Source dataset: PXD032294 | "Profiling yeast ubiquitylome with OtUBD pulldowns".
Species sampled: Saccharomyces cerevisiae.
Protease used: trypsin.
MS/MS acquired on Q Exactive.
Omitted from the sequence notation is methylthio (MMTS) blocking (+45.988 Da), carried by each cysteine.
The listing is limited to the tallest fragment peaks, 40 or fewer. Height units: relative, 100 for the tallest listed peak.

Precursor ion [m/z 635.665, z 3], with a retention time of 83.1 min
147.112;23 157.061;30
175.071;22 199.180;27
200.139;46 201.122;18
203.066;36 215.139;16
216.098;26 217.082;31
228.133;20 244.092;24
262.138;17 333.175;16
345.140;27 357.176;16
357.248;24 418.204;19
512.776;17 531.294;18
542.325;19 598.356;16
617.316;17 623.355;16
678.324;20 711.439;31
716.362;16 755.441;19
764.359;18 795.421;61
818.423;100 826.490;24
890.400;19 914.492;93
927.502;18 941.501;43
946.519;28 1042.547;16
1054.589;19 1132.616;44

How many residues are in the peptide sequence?
Length: 18 residues.

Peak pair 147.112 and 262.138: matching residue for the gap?
Taking the difference yields 115.026, in agreement with aspartate (D), residue mass 115.027.

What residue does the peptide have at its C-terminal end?
Lysine (K)

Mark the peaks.
147.112 y1
262.138 y2
333.175 y3
818.423 y8
946.519 y9
1132.616 y11
623.355 y12^2+
795.421 y15^2+
203.066 b2
175.071 a2
345.140 int TNE
357.176 int NEI

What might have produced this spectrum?
1. SDITNEISVKPTSSIADK | very strong
Probably mixed in: TDIDANVANPLK (2+), giving b2 217.082, y3 357.248, y5 542.325, y7 755.441, y9 941.501, y10 1054.589